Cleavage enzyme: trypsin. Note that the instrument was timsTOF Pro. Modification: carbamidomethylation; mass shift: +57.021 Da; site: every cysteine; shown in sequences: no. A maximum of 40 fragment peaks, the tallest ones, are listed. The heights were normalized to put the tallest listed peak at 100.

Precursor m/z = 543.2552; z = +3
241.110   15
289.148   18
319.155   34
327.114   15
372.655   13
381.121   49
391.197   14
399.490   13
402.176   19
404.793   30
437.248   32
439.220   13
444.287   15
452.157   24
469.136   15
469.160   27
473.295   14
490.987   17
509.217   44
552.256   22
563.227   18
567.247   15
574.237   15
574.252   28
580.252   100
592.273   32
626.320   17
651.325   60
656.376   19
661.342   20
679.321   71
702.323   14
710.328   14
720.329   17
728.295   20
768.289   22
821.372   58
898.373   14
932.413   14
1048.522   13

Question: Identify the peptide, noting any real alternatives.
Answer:
1) KCGYAVQTQCIDGK	firm

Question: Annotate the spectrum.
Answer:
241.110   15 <unassigned>
289.148   18 <unassigned>
319.155   34 <y3>
327.114   15 <unassigned>
372.655   13 <unassigned>
381.121   49 <int. CGY>
391.197   14 <int. GYAV>
399.490   13 <unassigned>
402.176   19 <int. QCI>
404.793   30 <unassigned>
437.248   32 <unassigned>
439.220   13 <unassigned>
444.287   15 <unassigned>
452.157   24 <int. CGYA>
469.136   15 <unassigned>
469.160   27 <unassigned>
473.295   14 <unassigned>
490.987   17 <unassigned>
509.217   44 <b4>
552.256   22 <a5>
563.227   18 <b5-NH3>
567.247   15 <unassigned>
574.237   15 <unassigned>
574.252   28 <unassigned>
580.252   100 <b5>
592.273   32 <y5>
626.320   17 <unassigned>
651.325   60 <a6>
656.376   19 <unassigned>
661.342   20 <unassigned>
679.321   71 <b6>
702.323   14 <y6-H2O>
710.328   14 <unassigned>
720.329   17 <y6>
728.295   20 <unassigned>
768.289   22 <unassigned>
821.372   58 <y7>
898.373   14 <unassigned>
932.413   14 <y8-NH3>
1048.522   13 <unassigned>

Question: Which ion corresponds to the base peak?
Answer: m/z 580.252, ion b5, the first 5 residues (KCGYA), charge 1+.